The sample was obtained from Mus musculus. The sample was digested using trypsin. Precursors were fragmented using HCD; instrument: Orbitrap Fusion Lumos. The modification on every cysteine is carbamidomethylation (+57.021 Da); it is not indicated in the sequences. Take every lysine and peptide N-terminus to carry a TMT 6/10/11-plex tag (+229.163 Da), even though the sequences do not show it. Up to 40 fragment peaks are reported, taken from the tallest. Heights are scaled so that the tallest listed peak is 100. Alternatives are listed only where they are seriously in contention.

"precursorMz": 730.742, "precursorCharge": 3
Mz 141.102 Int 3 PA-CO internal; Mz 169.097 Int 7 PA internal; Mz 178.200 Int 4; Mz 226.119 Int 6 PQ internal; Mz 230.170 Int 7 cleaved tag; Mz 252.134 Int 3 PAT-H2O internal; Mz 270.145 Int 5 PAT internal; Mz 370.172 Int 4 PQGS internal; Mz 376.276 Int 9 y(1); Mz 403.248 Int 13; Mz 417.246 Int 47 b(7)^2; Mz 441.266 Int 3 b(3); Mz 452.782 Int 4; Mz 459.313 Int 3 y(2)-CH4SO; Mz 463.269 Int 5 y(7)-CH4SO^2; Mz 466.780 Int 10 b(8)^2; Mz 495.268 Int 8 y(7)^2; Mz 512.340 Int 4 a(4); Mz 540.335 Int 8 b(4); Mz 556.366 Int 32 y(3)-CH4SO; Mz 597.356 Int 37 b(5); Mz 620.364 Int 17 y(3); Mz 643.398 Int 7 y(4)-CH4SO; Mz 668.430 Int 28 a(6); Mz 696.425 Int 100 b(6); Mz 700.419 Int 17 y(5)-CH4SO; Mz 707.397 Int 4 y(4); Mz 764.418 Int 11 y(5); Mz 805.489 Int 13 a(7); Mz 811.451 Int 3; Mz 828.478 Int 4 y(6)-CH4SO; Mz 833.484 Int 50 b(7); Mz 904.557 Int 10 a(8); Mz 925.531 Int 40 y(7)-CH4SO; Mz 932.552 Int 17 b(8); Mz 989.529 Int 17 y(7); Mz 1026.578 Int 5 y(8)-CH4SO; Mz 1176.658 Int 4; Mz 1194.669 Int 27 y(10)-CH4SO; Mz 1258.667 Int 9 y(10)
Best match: GPGVGVHVPATPQGSPM(+15.99)K
Conf.: 0.99
PTMs: oxidation on M17
Calculated mass: 2189.2033 Da
Bonds covered: 11 of 17
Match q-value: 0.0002
Precursor neutral mass: 2189.204 Da